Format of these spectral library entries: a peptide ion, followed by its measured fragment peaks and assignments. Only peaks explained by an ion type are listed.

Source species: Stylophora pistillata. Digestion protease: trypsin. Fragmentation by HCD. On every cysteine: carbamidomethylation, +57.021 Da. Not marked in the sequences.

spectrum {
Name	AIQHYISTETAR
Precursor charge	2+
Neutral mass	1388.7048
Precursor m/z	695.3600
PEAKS
[157.13,245] a2
[175.12,121] y1
[185.13,145] b2
[266.12,59] internal QH
[301.13,87] internal HY
[313.19,110] b3
[347.20,98] y3
[422.25,154] a4
[450.24,191] b4
[539.27,462] y9^2+
[577.29,95] y5
[585.31,116] a5
[594.29,364] y10-H2O^2+
[594.79,292] y10-NH3^2+
[613.31,199] b5
[646.32,100] y6-H2O
[659.84,60] y11^2+
[664.33,463] y6
[726.40,91] b6
[777.41,756] y7
[940.47,1000] y8
[1077.53,576] y9
[1205.59,120] y10
}
Assignment confidence: 0.99

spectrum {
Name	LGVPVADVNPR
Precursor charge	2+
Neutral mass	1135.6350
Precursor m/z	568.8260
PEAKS
[143.12,23] a2
[169.13,572] internal VP-CO
[171.11,119] b2
[175.12,34] y1
[197.13,315] internal VP
[268.17,91] internal PVA
[270.18,42] b3
[383.19,26] internal PVAD
[386.21,36] y3
[434.24,862] y8^2+
[485.28,221] y4
[600.30,132] y5
[671.35,984] y6
[770.41,271] y7
[867.47,1000] y8
}
Assignment confidence: 0.99

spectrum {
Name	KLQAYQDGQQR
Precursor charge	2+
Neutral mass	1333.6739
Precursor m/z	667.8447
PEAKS
[136.08,43] imm. Y
[175.12,197] y1
[200.10,91] internal QA
[224.18,132] b2-H2O
[225.16,45] b2-NH3
[242.15,112] internal LQ
[242.18,174] b2
[303.18,39] y2
[313.19,45] internal LQA
[352.23,176] b3-H2O
[353.22,36] b3-NH3
[363.17,42] internal QAY
[370.24,136] b3
[441.28,89] b4
[488.26,783] y4
[538.25,245] y9-H2O^2+
[547.26,32] y9^2+
[586.26,44] y5-NH3
[603.29,247] y5
[604.35,47] b5
[659.33,359] precursor-NH3^2+
[714.31,73] y6-NH3
[731.34,473] y6
[847.43,188] b7
[894.41,808] y7
[965.44,1000] y8
[1075.49,48] y9-H2O
[1076.48,332] y9-NH3
[1093.51,984] y9
[1206.58,642] y10
}
Assignment confidence: 0.99